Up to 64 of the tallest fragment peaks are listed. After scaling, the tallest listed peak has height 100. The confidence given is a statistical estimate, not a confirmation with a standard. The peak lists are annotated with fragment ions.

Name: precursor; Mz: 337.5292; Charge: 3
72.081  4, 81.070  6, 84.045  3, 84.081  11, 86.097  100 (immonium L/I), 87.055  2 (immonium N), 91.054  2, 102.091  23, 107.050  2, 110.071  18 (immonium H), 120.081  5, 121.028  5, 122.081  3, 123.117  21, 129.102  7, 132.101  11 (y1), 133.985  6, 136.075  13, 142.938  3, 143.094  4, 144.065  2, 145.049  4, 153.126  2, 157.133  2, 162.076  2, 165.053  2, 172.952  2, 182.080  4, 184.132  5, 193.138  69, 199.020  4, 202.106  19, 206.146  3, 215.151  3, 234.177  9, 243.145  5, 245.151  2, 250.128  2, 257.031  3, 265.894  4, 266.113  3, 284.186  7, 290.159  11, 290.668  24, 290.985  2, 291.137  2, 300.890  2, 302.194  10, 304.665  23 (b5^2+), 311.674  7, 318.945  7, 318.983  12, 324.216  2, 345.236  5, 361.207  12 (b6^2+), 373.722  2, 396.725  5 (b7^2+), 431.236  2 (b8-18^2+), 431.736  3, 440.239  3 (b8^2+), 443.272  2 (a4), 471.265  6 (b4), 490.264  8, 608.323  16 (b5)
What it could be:
1) SRNLHLASL, secure, 98%
Modifications: none
Monoisotopic mass: 1009.5669 Da
Explained intensity: 35%
Bonds covered: 5 of 8
Source protein: Integrin alpha-10 (ITGA10, O75578)
Species: Homo sapiens
Measured neutral mass: 1009.566 Da

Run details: This sample is of Homo sapiens origin. The sample: material: kidney tumour tissue; clinical group: renal cell carcinoma; extract: HLA class I immunopeptides (W6/32 immunoprecipitation); fraction: 2. No enzymatic digestion preceded the measurement of these peptides. Data acquired on Q Exactive HF.